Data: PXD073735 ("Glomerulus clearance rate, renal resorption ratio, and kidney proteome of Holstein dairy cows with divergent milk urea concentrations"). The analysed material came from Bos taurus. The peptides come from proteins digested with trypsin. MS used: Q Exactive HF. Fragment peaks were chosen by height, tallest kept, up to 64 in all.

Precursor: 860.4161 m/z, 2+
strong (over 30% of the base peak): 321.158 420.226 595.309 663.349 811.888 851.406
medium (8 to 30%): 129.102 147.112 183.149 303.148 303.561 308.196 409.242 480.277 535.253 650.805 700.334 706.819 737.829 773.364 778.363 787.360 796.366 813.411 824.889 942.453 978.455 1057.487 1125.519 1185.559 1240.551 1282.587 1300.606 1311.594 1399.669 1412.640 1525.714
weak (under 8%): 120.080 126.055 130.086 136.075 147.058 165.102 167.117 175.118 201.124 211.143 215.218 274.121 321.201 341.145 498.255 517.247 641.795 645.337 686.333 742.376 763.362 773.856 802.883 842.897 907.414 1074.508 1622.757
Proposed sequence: PPLTADFAEDKDVC[Propionamide]K (99%)
Calculated mass: 1718.8185 Da
Precursor mass error: -0.5 ppm
Backbone bonds with an ion: 14 of 14
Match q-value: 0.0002
Protein: Albumin (ALB, P02769)
Protein positions: 326-340
Termini: one end was not made by the enzyme
Residues the ladder does not order: none
Peaks accounted for: imm(F) = 120.080, y1-H2O = 129.102, y1-NH3 = 130.086, y1 = 147.112, a2 = 167.117, internal PL-CO = 183.149, internal PL = 211.143, internal VC[Propionamide] = 274.121, y2-H2O = 303.148, b3 = 308.196, y2 = 321.158, b4 = 409.242, y3 = 420.226, b5 = 480.277, internal PLTAD = 498.255, y4-H2O = 517.247, y4 = 535.253, b6 = 595.309, b12-H2O++ = 641.795, y5-H2O = 645.337, b12++ = 650.805, y5 = 663.349, b13++ = 700.334, y12++ = 706.819, b7 = 742.376, y13++ = 763.362, b14++ = 787.360, y14-H2O++ = 802.883, y14++ = 811.888, b8 = 813.411, precursor-H2O++ = 851.406, y7 = 907.414, b9 = 942.453, y8 = 978.455, b10 = 1057.487, y9 = 1125.519, y10 = 1240.551, b12-H2O = 1282.587, b12 = 1300.606, y11 = 1311.594, b13 = 1399.669, y12 = 1412.640, y13 = 1525.714, y14 = 1622.757